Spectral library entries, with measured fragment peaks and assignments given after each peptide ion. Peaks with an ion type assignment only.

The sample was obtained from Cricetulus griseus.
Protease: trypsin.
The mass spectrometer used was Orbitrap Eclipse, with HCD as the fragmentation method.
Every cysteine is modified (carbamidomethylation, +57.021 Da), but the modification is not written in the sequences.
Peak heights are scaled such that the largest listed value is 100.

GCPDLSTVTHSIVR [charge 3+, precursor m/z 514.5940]
175.119; 31 [y1]
190.066; 19 [a2]
218.060; 63 [b2]
442.244; 76 [y12^3+]
474.305; 23 [y4]
500.286; 24 [y9^2+]
556.823; 40 [y10^2+]
611.366; 20 [y5]
614.334; 36 [y11^2+]
662.858; 100 [y12^2+]
712.410; 52 [y6]
811.474; 36 [y7]
912.522; 34 [y8]
999.561; 46 [y9]
1227.686; 22 [y11]
Confidence in the match: near certain

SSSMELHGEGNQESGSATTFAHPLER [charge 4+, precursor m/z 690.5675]
244.092; 31 [b3-H2O]
477.243; 21 [y8-NH3^2+]
514.298; 100 [y4]
536.283; 38 [y9^2+]
571.802; 25 [y10^2+]
615.317; 24 [y11^2+]
620.252; 15 [b12-H2O^2+]
635.318; 38 [y12-NH3^2+]
643.827; 39 [y12^2+]
651.359; 57 [y5]
678.336; 18 [y13-H2O^2+]
687.343; 90 [y13^2+]
751.865; 31 [y14^2+]
833.389; 15 [y23^3+]
862.392; 19 [b25^3+]
869.466; 42 [y7]
958.399; 17 [b9]
970.515; 36 [y8]
1071.555; 32 [y9]
1129.453; 29 [b11]
Confidence in the match: very likely

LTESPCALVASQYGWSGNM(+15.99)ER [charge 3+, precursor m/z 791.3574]
175.119; 34 [y1]
187.144; 30 [a2]
197.128; 18 [b2-H2O]
215.139; 32 [b2]
287.137; 18 [y2-NH3]
326.170; 17 [b3-H2O]
329.129; 23 [internal PCA]
431.212; 16 [b4]
439.187; 18 [y7-H2O^2+]
442.212; 30 [internal PCAL]
541.282; 27 [internal PCALV]
622.265; 44 [y5]
645.293; 25 [y6-CH4SO]
709.289; 76 [y6]
741.327; 22 [b7-H2O]
759.334; 38 [b7]
831.380; 15 [y7-CH4SO]
854.416; 28 [b8-H2O]
872.416; 54 [b8]
888.391; 28 [y8-CH4SO]
895.375; 33 [y7]
952.391; 100 [y8]
971.492; 30 [b9]
1042.524; 20 [b10]
1115.444; 64 [y9]
1401.591; 15 [y12]
1402.594; 20 [y12 isotope]
Confidence in the match: near certain

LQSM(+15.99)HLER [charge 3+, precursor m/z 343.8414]
110.071; 69 [imm. H]
175.118; 93 [y1]
242.154; 22 [b2]
277.656; 25 [y4^2+]
304.164; 23 [y2]
394.692; 46 [y6^2+]
417.243; 62 [y3]
449.715; 52 [y7-H2O^2+]
450.205; 100 [y7-NH3^2+]
554.309; 45 [y4]
Confidence in the match: near certain

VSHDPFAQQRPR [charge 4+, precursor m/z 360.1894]
159.113; 3 [a2]
175.118; 22 [y1]
197.103; 7 [internal SH-CO]
220.100; 6 [b4^2+]
225.098; 28 [internal SH]
253.093; 7 [internal HD]
272.172; 5 [y2]
322.114; 3 [internal SHD-H2O]
333.853; 4 [y8^3+]
334.186; 6 [y5-NH3^2+]
340.124; 16 [internal SHD]
342.698; 7 [y5^2+]
378.217; 36 [y6^2+]
417.883; 14 [y10^3+]
439.195; 8 [b4]
446.894; 28 [y11^3+]
451.751; 16 [y7^2+]
491.765; 8 [y8-NH3^2+]
500.277; 100 [y8^2+]
539.303; 4 [y4-NH3]
557.790; 31 [y9^2+]
738.402; 5 [y6-NH3]
Confidence in the match: near certain